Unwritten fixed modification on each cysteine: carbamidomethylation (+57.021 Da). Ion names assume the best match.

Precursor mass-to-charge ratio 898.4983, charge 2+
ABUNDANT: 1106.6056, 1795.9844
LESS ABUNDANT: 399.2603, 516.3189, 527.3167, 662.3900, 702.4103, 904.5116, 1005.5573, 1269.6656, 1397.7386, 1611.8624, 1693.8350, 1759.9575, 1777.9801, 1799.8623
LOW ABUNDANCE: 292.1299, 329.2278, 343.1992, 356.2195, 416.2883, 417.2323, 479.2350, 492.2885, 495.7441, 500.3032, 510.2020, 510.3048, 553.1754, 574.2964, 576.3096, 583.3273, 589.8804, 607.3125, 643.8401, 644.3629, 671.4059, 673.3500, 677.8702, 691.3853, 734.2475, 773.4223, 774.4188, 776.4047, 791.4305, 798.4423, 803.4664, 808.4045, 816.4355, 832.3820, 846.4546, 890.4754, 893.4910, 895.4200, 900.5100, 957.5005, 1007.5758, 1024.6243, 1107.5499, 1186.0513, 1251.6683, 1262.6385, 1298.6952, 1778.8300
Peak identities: 1795.9844 is precursor | 1106.6056 is y10 | 1611.8624 is y13 | 527.3167 is b4 | 1269.6656 is y11 | 399.2603 is b3 | 516.3189 is y4 | 1005.5573 is y9 | 904.5116 is y8 | 1397.7386 is y12 | 702.4103 is y6 | 803.4664 is y7 | 791.4305 is b6 | 343.1992 is K(hib)Q internal | 673.3500 is b5-17 | 1251.6683 is y11-18 | 607.3125 is K(hib)QYT internal | 773.4223 is b6-18 | 816.4355 is b14-18^2 | 292.1299 is QY internal
Candidate: ALK(hib)QYTTTTSVQLQK
Estimated probability: 0.90
Other candidates: none
Modified residues: hydroxyisobutyrylation on K3
Chemical formula: C79H134N20O27
Monoisotopic mass: 1794.9727 Da
Precursor mass error: +5.2 ppm
Matched intensity: 70%
Bonds covered: 9 of 14
Species: Mus musculus
Measured neutral mass: 1794.982 Da
Order not shown by the fragments: A1-L2, S10-V11, Q12-K15

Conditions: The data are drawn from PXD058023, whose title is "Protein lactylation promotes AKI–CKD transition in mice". The material is from Mus musculus. The peptides come from proteins digested with trypsin. The measurements were made on timsTOF Pro. The peak lists were processed by MaxQuant, which moves fragments of known charge to their 1+ m/z.